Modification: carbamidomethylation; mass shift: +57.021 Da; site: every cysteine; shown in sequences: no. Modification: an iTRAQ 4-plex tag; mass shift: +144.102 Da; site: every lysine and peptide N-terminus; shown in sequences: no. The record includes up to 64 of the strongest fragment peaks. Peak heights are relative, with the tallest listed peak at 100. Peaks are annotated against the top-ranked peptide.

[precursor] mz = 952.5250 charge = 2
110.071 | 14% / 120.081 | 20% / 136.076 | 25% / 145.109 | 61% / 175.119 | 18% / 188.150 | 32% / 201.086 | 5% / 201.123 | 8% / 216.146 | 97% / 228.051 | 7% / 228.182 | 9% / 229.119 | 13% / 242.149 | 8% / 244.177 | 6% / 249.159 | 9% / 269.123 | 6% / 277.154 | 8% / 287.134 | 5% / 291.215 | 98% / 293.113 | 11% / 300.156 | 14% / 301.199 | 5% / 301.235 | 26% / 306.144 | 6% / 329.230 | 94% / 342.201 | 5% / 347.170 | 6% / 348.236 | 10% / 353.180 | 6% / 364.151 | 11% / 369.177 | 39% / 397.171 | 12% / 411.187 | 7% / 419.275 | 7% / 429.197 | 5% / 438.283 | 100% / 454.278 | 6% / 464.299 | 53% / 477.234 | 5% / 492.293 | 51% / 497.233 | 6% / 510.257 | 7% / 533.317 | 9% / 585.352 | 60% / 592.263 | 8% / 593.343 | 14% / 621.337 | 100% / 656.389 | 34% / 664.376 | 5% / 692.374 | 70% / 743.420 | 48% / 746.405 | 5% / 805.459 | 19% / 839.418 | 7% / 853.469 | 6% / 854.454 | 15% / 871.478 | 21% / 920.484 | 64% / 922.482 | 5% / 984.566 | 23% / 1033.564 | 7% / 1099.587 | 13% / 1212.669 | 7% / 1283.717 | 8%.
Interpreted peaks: b4 at 621.337 | y2 at 438.283 | y1 at 291.215 | b1 at 216.146 | b2 at 329.230 | b5 at 692.374 | b7 at 920.484 | whole tag at 145.109 | y3 at 585.352 | a3 at 464.299 | b3 at 492.293 | y5 at 743.420 | y4 at 656.389 | a1 at 188.150 | a2 at 301.235 | immonium Y at 136.076 | y7 at 984.566 | y6 at 871.478 | immonium F at 120.081 | b6 at 805.459 | y6-NH3 at 854.454 | int ALD at 300.156 | a4 at 593.343 | int LD at 229.119 | y8 at 1099.587 | int YE at 293.113 | int YEA at 364.151 | int LY-CO at 249.159 | int LY at 277.154 | int LD-CO at 201.123 | int LQ at 242.149 | y10 at 1283.717 | y9 at 1212.669 | b8 at 1033.564 | int QSA-H2O at 269.123 | y6-H2O at 853.469 | int SAF at 306.144 | int LDL at 342.201 | int EALD at 429.197 | int LYEA at 477.234 | int QSA at 287.134 | a5 at 664.376 | int EA at 201.086
Assignment: ALYEALDLQSAFFK
Conf.: 0.99
Close rivals: n/a
Elemental formula: C85[13C]6H138N18[15N]2O24
Theoretical neutral mass: 1903.0335 Da
Error: +1.0 ppm
Matched intensity: 87%
Bonds covered: 13 of 13
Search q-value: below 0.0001
From protein: Farnesyl pyrophosphate synthase (Fdps, Q920E5)
Location: 303-316
Neutral mass: 1903.035 Da

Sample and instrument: The sample was taken from Mus musculus. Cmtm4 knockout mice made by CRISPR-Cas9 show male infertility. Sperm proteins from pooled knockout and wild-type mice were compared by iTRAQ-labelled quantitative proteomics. Protein digestion was performed with trypsin. Recorded on Q Exactive.